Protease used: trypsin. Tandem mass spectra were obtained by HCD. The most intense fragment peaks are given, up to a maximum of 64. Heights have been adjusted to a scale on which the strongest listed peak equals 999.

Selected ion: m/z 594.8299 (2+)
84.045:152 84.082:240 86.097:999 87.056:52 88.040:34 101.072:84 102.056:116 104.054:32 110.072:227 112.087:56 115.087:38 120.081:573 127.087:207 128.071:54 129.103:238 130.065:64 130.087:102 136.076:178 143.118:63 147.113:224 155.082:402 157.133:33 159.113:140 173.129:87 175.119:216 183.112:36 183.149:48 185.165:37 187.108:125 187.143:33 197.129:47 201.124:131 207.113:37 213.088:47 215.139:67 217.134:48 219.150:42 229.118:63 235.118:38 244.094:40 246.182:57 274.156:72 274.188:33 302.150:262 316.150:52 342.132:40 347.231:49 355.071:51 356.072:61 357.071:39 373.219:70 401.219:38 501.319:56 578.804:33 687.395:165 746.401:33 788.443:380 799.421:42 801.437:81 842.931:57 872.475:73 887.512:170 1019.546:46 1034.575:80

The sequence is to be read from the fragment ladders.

The precursor ion at m/z 594.8299 carries charge 2+, so its neutral mass is 1187.645 Da.

y series, reading in from the C-terminus, initial value water plus a proton (19.018):
y1 175.119: +156.101 = R
y2 274.188: +99.069 = V
y4 501.319: +227.131 = a gap that fits A + R, or L/I + N, or Q + V (order open)
y5 687.395: +186.076 = W
y6 788.443: +101.048 = T
y7 887.512: +99.069 = V
y8 1034.575: +147.063 = F
Going from the last y ion to the whole peptide (MH+): 154.08 = a gap that fits G + P (order open)

b series | from N-terminus | start H+ (1.007):
b2 155.082: +154.075 = a gap that fits G + P (order open)
b3 302.150: +147.068 = F
b4 401.219: +99.069 = V

Together the steps give [gap 154.075]FVTW[gap 227.131]VR, with each open stretch written as its mass.

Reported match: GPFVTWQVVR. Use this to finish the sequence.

The gap of 154.075 is GP, calculated 154.074.
The gap of 227.131 is QV, calculated 227.127.
Its calculated mass is 1187.645 Da, and the precursor gives 1187.645.

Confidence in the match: 99%
Ions assigned: 175.119 (y1) | 274.188 (y2) | 501.319 (y4) | 687.395 (y5) | 788.443 (y6) | 887.512 (y7) | 1034.575 (y8) | 155.082 (b2) | 302.150 (b3) | 401.219 (b4) | 127.087 (a2) | 274.156 (a3) | 84.045 (Q-NH3 immonium) | 101.072 (Q immonium) | 112.087 (R-NH3 immonium) | 120.081 (F immonium)
Likely interfering peptide: VSLDVNHFAPDELTVK [z=3] - 147.113 (y1) | 187.108 (b2) | 246.182 (y2) | 347.231 (y3) | 801.437 (y7) | 872.475 (y8) | 1019.546 (y9)